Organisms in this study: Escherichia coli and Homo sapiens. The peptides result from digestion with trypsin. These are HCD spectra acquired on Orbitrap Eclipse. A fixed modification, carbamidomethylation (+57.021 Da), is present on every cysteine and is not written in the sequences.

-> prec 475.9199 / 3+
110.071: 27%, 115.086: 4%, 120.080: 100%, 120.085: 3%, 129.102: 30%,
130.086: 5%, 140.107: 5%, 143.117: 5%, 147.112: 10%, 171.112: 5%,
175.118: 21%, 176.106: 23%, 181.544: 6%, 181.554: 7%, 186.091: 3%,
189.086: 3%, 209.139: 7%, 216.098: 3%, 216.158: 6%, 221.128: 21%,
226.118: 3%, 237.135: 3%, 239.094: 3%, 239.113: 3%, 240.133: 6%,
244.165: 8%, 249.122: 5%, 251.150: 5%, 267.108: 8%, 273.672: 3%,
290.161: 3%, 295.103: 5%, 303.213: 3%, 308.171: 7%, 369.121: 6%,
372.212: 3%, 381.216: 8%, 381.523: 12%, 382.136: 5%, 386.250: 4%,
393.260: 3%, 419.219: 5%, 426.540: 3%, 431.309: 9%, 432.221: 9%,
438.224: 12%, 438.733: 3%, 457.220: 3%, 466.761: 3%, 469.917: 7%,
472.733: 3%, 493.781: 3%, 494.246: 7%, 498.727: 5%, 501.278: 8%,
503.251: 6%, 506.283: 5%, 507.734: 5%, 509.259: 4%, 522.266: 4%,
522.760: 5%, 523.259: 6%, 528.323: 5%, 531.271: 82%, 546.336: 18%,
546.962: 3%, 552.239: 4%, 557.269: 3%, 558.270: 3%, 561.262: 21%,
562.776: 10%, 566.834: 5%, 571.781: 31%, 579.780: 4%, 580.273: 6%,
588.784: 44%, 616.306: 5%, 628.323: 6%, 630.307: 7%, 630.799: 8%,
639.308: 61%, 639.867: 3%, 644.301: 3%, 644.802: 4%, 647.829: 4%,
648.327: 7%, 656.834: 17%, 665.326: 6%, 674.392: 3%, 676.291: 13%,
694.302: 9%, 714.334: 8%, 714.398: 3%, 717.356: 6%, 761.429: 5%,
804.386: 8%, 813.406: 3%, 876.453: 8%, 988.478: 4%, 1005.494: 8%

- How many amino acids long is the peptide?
  Peptide length = 12 residues.

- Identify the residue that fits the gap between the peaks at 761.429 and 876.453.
  The gap is 115.024, which matches aspartate (D), residue mass 115.027.

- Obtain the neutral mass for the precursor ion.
  Applying (m/z − 1.00728) × 3 yields 1424.738 Da.

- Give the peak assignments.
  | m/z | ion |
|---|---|
| 147.112 | y1+ |
| 431.309 | y3+ |
| 216.158 | y3++ |
| 546.336 | y4+ |
| 273.672 | y4++ |
| 674.392 | y5+ |
| 761.429 | y6+ |
| 381.216 | y6++ |
| 876.453 | y7+ |
| 438.733 | y7++ |
| 1005.494 | y8+ |
| 503.251 | y8++ |
| 571.781 | y9++ |
| 381.523 | y9+++ |
| 628.323 | y10++ |
| 419.219 | y10+++ |
| 656.834 | y11++ |
| 438.224 | y11+++ |
| 171.112 | b2+ |
| 665.326 | b6+ |
| 129.102 | y1-H2O+ |
| 130.086 | y1-NH3+ |
| 528.323 | y4-H2O+ |
| 372.212 | y6-H2O++ |
| 988.478 | y8-NH3+ |
| 494.246 | y8-H2O++ |
| 562.776 | y9-H2O++ |
| 647.829 | y11-H2O++ |
| 648.327 | y11-NH3++ |
| 143.117 | a2+ |
| 469.917 | prec-H2O+++ |
| 308.171 | GIH internal |
| 382.136 | HED internal |
| 110.071 | immonium H |

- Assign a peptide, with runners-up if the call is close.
  LGIHEDSQN[+0.9840]RKK [0.98]